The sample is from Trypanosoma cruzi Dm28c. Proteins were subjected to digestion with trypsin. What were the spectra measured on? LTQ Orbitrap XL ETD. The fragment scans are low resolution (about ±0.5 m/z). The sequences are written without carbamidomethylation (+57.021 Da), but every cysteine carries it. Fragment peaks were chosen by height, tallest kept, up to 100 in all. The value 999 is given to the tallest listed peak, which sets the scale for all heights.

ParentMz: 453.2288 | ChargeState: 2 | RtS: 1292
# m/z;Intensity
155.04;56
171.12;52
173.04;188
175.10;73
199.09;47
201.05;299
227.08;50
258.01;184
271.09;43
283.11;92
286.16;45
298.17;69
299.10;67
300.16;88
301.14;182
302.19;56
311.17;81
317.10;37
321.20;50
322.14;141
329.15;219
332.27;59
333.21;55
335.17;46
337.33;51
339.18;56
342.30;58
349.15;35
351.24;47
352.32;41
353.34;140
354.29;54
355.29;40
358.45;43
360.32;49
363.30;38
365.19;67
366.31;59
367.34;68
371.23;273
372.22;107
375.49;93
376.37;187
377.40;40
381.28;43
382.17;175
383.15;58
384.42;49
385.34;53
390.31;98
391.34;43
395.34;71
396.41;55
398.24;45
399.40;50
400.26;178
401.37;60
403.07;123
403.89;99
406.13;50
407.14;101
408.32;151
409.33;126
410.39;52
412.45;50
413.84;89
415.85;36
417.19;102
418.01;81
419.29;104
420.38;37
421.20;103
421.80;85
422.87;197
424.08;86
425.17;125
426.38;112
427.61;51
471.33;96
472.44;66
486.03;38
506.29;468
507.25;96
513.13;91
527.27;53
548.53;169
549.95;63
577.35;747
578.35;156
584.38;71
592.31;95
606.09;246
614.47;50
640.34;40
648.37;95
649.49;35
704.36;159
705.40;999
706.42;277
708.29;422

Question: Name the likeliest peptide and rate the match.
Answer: AEGAAALM(ox)R
Estimated confidence: 99%
Also possible: none

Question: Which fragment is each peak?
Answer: 173.04 = a2 | 175.10 = y1 | 201.05 = b2 | 258.01 = b3 | 311.17 = b4-H2O | 322.14 = y2 | 329.15 = b4 | 353.34 = y7²⁺ | 382.17 = b5-H2O | 383.15 = b5-H2O 13C | 400.26 = b5 | 401.37 = b5 13C | 471.33 = b6 | 506.29 = y4 | 507.25 = y4 13C | 577.35 = y5 | 578.35 = y5 13C | 584.38 = b7 | 648.37 = y6 | 649.49 = y6 13C | 705.40 = y7 | 706.42 = y7 13C

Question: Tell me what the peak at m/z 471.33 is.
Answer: The signal at m/z 471.33 is annotated b6: the first 6 residues (AEGAAA), charge 1+.

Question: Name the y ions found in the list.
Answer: y1, y2, y4, y5, y6 and y7.

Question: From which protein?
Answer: ADP/ATP translocase (TCDM_00508, V5BWX9), residues 265 to 273.